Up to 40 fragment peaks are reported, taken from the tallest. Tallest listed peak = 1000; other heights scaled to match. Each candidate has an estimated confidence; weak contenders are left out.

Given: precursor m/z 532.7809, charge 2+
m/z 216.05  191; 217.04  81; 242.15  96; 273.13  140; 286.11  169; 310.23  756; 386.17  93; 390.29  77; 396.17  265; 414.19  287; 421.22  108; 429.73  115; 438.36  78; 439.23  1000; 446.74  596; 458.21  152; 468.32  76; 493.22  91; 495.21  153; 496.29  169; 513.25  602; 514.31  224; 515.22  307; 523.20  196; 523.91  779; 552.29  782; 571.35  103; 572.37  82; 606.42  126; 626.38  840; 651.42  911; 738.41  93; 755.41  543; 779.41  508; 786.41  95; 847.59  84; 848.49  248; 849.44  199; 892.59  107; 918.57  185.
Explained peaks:
- y2 +YK, 310.23
- y3 +E, 439.23
- y4 +L, 552.29
- y5 +V, 651.42
- y6 +Q, 779.41
- y6(2+), 390.29
- y7 +L, 892.59
- y7(2+), 446.74
- b3 +GDL, 286.11
- b4 +Q, 414.19
- b5 +V, 513.25
- b6 +L, 626.38
- b7 +E, 755.41
- b8 +Y, 918.57
- y3-H2O, 421.22
- b4-H2O, 396.17
- b5-NH3, 496.29
- b7-NH3, 738.41
- a4, 386.17
- b5-H2O or y8-H2O(2+), 495.21
- precursor-H2O(2+), 523.91
- b5 isotope, 514.31
Best match: GDLQVLEYK [99%]
Modifications: none
Chemical formula: C48H77N11O16
Calculated monoisotopic mass: 1063.5550 Da
Precursor mass error: -7.3 ppm
Protein match: TIR domain-containing protein (AB1Y20_014232, A0AB34IFM4)
Residues: 13-21
Protein's organism: Prymnesium parvum
Order taken from the database: G1-D2

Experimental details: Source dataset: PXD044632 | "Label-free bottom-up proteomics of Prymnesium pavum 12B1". The sample was obtained from Prymnesium parvum. Experimental condition: strain: 12B1; material: lyophilized cell pellet; extract: tryptic peptides (urea/SDS lysate). Proteins were proteolysed with trypsin. Instrument: Orbitrap Fusion, CID. MS2 resolution: low (0.5 m/z tolerance).